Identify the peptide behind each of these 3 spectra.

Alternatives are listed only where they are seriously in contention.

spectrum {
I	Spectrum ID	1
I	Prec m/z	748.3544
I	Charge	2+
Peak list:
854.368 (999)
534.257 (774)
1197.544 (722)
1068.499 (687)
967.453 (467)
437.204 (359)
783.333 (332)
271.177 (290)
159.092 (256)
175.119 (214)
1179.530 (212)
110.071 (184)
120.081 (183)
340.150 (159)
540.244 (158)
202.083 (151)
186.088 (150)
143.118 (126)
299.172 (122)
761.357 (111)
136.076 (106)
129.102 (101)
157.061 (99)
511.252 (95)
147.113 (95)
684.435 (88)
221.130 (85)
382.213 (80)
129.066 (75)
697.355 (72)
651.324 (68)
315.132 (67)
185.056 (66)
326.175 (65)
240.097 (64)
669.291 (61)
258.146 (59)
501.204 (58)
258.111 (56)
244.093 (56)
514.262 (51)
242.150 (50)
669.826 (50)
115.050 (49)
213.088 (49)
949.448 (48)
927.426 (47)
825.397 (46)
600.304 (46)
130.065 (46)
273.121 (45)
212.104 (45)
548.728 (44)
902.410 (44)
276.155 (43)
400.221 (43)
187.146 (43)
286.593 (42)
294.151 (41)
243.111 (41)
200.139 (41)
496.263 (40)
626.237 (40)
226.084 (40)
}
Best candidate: AGGIETIANEYSDR, probability 0.99
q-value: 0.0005
Taxon: Homo sapiens
Observed mass: 1494.694 Da
Peak labels: 115.050 is int(GG), 129.066 is b2, 136.076 is immonium Y, 175.119 is y1, 186.088 is b3, 226.084 is int(NE-18), 244.093 is int(NE), 271.177 is a4, 273.121 is y2-17, 299.172 is b4, 315.132 is int(ANE), 400.221 is int(TIAN), 511.252 is b6-18, 540.244 is y4, 669.291 is y5, 783.333 is y6, 854.368 is y7, 949.448 is y8-18, 967.453 is y8, 1068.499 is y9, 1179.530 is y10-18, 1197.544 is y10

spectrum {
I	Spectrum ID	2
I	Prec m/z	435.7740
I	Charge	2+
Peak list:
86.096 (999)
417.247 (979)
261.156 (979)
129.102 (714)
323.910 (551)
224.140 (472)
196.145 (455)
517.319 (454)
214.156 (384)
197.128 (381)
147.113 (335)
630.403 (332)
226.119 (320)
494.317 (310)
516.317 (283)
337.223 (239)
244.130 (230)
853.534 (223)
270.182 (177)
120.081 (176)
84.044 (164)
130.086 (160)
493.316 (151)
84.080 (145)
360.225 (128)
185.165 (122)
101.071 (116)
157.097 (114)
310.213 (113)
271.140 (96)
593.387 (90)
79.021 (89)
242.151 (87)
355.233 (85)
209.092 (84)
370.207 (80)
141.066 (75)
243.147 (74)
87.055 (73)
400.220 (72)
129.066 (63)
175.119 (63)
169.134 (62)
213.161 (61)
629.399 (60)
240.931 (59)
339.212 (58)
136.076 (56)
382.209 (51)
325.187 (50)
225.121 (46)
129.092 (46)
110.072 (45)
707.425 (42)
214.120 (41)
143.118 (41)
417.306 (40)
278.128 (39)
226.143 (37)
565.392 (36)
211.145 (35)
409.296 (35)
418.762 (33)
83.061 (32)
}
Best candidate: QLIVGVNK, probability 0.95
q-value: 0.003
Observed mass: 869.533 Da
Peak labels: 84.044 is immonium Q-17, 84.080 is immonium K-17, 86.096 is immonium L/I, 87.055 is immonium N, 101.071 is a1, 129.102 is y1-18, 130.086 is y1-17, 147.113 is y1, 157.097 is int(VG), 185.165 is int(IV-28), 213.161 is int(IV), 214.120 is int(VN), 214.156 is a2, 224.140 is b2-18, 225.121 is b2-17, 242.151 is b2, 243.147 is y2-18, 244.130 is y2-17, 261.156 is y2, 270.182 is int(IVG), 271.140 is int(GVN), 337.223 is b3-18, 355.233 is b3, 360.225 is y3, 370.207 is int(VGVN), 400.220 is y4-17, 417.247 is y4, 493.316 is b5-18, 516.317 is y5, 629.399 is y6

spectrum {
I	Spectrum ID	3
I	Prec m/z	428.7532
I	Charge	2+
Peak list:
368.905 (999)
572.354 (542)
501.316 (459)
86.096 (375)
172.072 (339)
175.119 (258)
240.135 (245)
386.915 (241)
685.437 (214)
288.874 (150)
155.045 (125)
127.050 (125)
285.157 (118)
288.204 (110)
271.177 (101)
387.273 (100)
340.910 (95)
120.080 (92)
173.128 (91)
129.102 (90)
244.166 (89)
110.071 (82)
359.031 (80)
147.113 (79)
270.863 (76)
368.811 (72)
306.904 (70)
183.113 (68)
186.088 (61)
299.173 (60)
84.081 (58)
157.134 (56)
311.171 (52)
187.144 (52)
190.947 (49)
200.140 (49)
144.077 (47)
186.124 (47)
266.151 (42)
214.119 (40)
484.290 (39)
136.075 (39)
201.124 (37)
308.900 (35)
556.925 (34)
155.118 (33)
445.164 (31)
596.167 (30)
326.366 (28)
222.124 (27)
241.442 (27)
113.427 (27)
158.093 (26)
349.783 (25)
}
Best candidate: GNLANVIR, probability 0.98
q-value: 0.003
Observed mass: 855.492 Da
Peak labels: 86.096 is immonium L/I, 144.077 is a2, 155.045 is b2-17, 158.093 is y1-17, 172.072 is b2, 175.119 is y1, 186.088 is int(AN), 186.124 is int(NV-28), 214.119 is int(NV), 271.177 is y2-17, 285.157 is b3, 288.204 is y2, 299.173 is int(NLA), 387.273 is y3, 484.290 is y4-17, 501.316 is y4, 572.354 is y5, 685.437 is y6

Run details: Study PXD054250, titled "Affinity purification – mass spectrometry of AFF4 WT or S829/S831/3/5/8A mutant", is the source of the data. Sample source (organism): Homo sapiens. Proteins were subjected to digestion with trypsin. The instrument used was Orbitrap Fusion Lumos. The software merged each recognised isotope cluster into one peak at charge 1.